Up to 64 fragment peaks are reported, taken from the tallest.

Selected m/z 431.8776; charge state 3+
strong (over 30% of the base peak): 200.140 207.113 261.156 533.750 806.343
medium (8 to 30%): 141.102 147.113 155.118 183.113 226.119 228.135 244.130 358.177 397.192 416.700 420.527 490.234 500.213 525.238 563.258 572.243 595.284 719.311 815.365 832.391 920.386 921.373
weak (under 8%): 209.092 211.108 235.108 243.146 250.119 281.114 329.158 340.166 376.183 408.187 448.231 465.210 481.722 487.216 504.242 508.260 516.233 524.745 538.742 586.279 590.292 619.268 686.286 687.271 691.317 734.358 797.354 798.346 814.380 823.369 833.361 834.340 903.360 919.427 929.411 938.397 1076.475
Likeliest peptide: NISFGRDQDNK - 0.99
Mods: none; Theoretical neutral mass: 1292.6109 Da; Backbone bonds with an ion: 9 of 10; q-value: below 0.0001; Observed mass: 1292.611 Da
Interpreted peaks:
  147.11 y1
  200.14 a2
  207.11 internal SF-CO
  211.11 b2-NH3
  228.14 b2
  235.11 internal SF
  243.15 y2-H2O
  244.13 y2-NH3
  261.16 y2
  329.16 internal GRD
  358.18 y3-H2O
  376.18 y3
  408.19 y7-NH3++
  416.70 y7++
  448.23 internal SFGR
  481.72 y8-NH3++
  487.22 y4-NH3
  490.23 y8++
  504.24 y4
  524.75 y9-H2O++
  525.24 y9-NH3++
  533.75 y9++
  590.29 y10++
  619.27 y5
  814.38 y7-H2O
  815.37 y7-NH3
  832.39 y7

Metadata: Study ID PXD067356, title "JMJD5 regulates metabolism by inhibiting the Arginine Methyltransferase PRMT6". Species in the dataset: Homo sapiens and Mus musculus. Protein cleavage by trypsin. Tandem mass spectra were obtained on Orbitrap Fusion Lumos by means of HCD fragmentation.